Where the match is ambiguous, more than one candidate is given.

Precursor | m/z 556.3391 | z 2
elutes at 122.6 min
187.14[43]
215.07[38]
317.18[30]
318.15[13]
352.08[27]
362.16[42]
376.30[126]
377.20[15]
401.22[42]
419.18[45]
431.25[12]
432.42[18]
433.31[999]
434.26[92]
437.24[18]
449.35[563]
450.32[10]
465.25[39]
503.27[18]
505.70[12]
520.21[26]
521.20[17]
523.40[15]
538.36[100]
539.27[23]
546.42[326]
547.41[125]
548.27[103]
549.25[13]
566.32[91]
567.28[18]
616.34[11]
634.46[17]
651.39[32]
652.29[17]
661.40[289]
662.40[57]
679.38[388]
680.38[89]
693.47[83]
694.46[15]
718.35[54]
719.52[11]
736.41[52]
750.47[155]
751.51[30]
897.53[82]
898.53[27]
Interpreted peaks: 376.30 y1 +K(tmt), 433.31 y2 +G, 546.42 y3 +L, 693.47 y4 +F, 750.47 y5 +G, 897.53 y6 +F, 449.35 y6++, 215.07 b2 +TL, 362.16 b3 +F, 419.18 b4 +G, 566.32 b5 +F, 679.38 b6 +L, 736.41 b7 +G, 401.22 b4-H2O, 661.40 b6-H2O, 718.35 b7-H2O, 187.14 a2, 538.36 a5, 651.39 a6, 377.20 y1 iso1, 434.26 y2 iso1, 567.28 b5 iso1, 680.38 b6 iso1, 694.46 y4 iso1, 719.52 b7-H2O iso1, 751.51 y5 iso1, 898.53 y6 iso1
Putative peptide: TLFGFLGK(tmt) [99%]
PTMs: a TMT 6/10/11-plex tag on K8; Calculated mass: 1110.6640 Da; Explained intensity: 86%; Bond coverage: 6 of 7; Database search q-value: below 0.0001; Source protein: Serine/arginine-rich splicing factor 11 (SRSF11, Q05519); Protein's organism: Homo sapiens; Precursor neutral mass: 1110.664 Da; Order not fixed by the main ion series: T1-L2

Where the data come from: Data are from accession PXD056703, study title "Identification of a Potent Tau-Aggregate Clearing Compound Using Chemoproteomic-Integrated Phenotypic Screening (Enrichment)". Sample source (organism): Homo sapiens. Conditions of this sample: strain: SH-SY5Y; material: cell lysate; extract: streptavidin enrichment of probe-labelled proteins. The enzyme used for digestion was trypsin. The mass spectrometer used was Orbitrap Fusion Lumos, with CID as the fragmentation method. MS2 resolution: low (0.5 m/z tolerance).